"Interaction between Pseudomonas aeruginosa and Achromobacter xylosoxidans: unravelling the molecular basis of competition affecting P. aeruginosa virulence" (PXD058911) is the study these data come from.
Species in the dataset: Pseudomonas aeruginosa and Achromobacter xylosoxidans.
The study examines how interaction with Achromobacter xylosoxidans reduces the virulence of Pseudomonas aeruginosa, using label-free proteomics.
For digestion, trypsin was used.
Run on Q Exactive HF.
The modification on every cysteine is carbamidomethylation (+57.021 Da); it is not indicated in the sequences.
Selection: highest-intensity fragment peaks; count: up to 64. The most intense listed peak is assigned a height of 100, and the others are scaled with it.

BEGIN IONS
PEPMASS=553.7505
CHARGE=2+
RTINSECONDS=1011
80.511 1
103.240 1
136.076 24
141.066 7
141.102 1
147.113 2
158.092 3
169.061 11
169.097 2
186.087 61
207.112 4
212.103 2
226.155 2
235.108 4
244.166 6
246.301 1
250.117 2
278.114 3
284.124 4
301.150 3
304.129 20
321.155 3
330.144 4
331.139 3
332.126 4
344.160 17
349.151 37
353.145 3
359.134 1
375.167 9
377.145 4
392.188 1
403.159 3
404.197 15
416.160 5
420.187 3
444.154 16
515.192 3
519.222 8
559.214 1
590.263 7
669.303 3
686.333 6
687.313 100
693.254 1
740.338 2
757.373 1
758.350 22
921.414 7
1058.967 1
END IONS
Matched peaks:
147.11  y1
244.17  y2
404.20  y3
519.22  y4
590.26  y5
687.31  y6
344.16  y6^2
758.35  y7
921.41  y8
186.09  b2
349.15  b3
420.19  b4
226.16  y2-H2O
169.06  b2-NH3
331.14  b3-H2O
332.13  b3-NH3
403.16  b4-NH3
158.09  a2
321.16  a3
141.10  internal AP-CO
169.10  internal AP
207.11  internal YA-CO
235.11  internal YA
250.12  internal NY-CO
278.11  internal NY
284.12  internal PAN(deam)
444.15  internal PAN(deam)C
136.08  Imm-Y
Sequences that fit:
* ANYAPAN(deam)CPK [0.99]
Monoisotopic mass: 1105.4862 Da
Mass error: +0.2 ppm
Intensity explained: 82%
Order not fixed by the main ion series: A1-N2